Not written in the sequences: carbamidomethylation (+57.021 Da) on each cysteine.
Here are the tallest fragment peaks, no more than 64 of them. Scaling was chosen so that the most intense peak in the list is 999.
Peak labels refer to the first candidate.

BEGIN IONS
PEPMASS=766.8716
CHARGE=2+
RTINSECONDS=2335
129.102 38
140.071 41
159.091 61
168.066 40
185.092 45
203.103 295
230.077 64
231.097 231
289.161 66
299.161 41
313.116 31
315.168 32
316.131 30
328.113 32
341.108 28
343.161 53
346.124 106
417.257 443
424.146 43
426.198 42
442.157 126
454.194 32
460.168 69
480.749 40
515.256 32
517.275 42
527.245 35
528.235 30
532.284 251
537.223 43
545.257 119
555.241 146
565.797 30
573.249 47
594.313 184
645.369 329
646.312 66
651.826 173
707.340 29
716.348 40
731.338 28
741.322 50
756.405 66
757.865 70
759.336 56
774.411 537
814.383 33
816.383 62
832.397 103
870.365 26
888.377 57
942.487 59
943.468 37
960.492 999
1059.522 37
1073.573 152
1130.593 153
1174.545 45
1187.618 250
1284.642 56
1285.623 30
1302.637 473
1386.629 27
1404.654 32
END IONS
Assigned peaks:
m/z 417.257: y4
m/z 532.284: y5 +D
m/z 645.369: y6 +L
m/z 774.411: y7 +E
m/z 960.492: y8 +W
m/z 480.749: y8^2+
m/z 1073.573: y9 +L
m/z 1130.593: y10 +G
m/z 565.797: y10^2+
m/z 1187.618: y11 +G
m/z 594.313: y11^2+
m/z 1302.637: y12 +D
m/z 651.826: y12^2+
m/z 716.348: y13^2+ +E
m/z 231.097: b2 +TE
m/z 346.124: b3 +D
m/z 460.168: b5 +GG
m/z 573.249: b6 +L
m/z 759.336: b7 +W
m/z 888.377: b8 +E
m/z 1386.629: b13
m/z 129.102: y1-H2O
m/z 515.256: y5-NH3
m/z 756.405: y7-H2O
m/z 942.487: y8-H2O
m/z 943.468: y8-NH3
m/z 1284.642: y12-H2O
m/z 1285.623: y12-NH3
m/z 707.340: y13-H2O^2+
m/z 328.113: b3-H2O
m/z 442.157: b5-H2O
m/z 555.241: b6-H2O
m/z 741.322: b7-H2O
m/z 870.365: b8-H2O
m/z 203.103: a2
m/z 545.257: a6
m/z 731.338: a7
m/z 757.865: parent-H2O^2+
m/z 230.077: internal DGG
m/z 316.131: internal WE
m/z 343.161: internal DGGL
m/z 159.091: immonium W
Rank 1: TEDGGLWELDGGRK 99%
Modified residues: none
Calculated monoisotopic mass: 1531.7267 Da
Share of listed intensity explained: 86%
Bonds covered: 11 of 13
Observed mass: 1531.729 Da
Stretches of unproven order: G11-R13

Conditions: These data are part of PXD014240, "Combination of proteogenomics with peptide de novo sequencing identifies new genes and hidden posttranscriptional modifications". Biological source: Sordaria macrospora. The sample: strain: R19027 (wild type); genotype: wild type; genome: PRJNA391581; material: mycelium; time: 7 days; medium: BMM liquid medium; method: trypsin digestion, pH 8. Enzymatic digestion was performed using trypsin.